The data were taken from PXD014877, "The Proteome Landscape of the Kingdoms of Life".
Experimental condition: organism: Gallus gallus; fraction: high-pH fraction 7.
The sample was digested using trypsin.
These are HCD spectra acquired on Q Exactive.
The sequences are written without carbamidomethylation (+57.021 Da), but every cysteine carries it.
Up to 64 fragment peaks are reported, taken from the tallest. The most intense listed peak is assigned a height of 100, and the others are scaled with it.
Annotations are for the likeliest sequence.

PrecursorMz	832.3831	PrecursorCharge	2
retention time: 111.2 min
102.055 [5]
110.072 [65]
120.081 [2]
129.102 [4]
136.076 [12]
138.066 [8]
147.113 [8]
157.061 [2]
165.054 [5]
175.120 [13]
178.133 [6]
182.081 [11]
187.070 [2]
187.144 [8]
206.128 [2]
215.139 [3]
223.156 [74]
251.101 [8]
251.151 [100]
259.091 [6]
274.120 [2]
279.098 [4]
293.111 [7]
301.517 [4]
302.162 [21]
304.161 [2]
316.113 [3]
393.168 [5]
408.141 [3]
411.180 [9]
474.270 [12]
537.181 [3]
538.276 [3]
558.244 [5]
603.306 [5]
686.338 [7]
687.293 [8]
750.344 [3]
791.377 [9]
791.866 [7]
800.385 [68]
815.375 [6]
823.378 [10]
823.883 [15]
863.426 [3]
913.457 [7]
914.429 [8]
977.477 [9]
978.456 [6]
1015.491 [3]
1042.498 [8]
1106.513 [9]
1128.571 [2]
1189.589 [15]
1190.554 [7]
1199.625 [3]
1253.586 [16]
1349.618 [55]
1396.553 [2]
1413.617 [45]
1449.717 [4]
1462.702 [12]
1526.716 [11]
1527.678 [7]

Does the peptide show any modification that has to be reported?
Reportable modification: yes; oxidation on M8.

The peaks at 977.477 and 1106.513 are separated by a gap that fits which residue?
The distance between the peaks is 129.036, which fits the residue mass of glutamate (E), 129.043.

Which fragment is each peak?
y1 (175.120), y2 (304.161), y4 (474.270), y5 (603.306), y6 (750.344), y7 (863.426), y8 (977.477), y9 (1106.513), y10 (1253.586), y11 (1413.617), y12 (1526.716), b2 (251.151), b3 (411.180), b4 (558.244), b5 (687.293), b7 (914.429), y10-64 (1189.589), y11-64 (1349.618), y12-64 (1462.702), b3-18 (393.168), a2 (223.156), prec-64^2+ (800.385), prec-18^2+ (823.378), prec-17^2+ (823.883), internal-EG (187.070), internal-LC (274.120), immonium E (102.055), immonium H (110.072), immonium F (120.081)

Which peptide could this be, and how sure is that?
HLCFENLM[Oxidation]EGIER
Chance of being right: 99%

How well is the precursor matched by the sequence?
The theoretical value, m/z 832.3820, yields a relative error of +1.3 ppm.

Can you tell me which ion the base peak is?
The annotation at m/z 251.151 is b2, which stands for the first 2 residues (HL), charge 1+.

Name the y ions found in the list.
y1, y2, y4, y5, y6, y7, y8, y9, y10, y11 and y12.